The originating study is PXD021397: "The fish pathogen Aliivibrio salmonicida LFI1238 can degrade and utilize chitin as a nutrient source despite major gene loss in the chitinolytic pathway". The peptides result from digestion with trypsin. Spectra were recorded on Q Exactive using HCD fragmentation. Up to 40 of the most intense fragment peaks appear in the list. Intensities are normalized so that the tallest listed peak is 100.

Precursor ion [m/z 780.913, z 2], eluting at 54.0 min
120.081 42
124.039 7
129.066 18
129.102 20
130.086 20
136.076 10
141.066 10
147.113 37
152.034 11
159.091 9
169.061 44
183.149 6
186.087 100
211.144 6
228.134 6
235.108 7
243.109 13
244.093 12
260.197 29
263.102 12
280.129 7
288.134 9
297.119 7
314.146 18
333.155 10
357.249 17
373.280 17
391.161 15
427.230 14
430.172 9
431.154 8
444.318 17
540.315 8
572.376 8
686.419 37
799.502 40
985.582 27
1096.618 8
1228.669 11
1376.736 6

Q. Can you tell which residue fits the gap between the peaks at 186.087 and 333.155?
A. The separation is 147.068, consistent with phenylalanine (F) at residue mass 147.068.

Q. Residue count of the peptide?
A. 13 residues.

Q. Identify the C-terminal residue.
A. Lysine, written K.

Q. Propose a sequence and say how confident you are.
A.
  GQFDQWLNQALLK, confident

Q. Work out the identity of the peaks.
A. 186.087 is b2 | 169.061 is b2-NH3 | 120.081 is imm. F | 799.502 is y7 | 147.113 is y1 | 686.419 is y6 | 260.197 is y2 | 985.582 is y8 | 129.102 is y1-H2O | 130.086 is y1-NH3 | 314.146 is int. NQA | 444.318 is y4 | 373.280 is y3 | 391.161 is int. QFD | 427.230 is int. LNQA | 243.109 is int. NQ | 263.102 is int. FD | 244.093 is int. DQ | 1228.669 is y10 | 333.155 is b3 | 430.172 is b4-H2O | 159.091 is imm. W | 572.376 is y5 | 431.154 is b4-NH3 | 1096.618 is y9-NH3 | 235.108 is int. FD-CO | 228.134 is int. LN

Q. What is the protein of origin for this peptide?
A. Thioredoxin (trxC, B6ENN6), residues 132 to 144.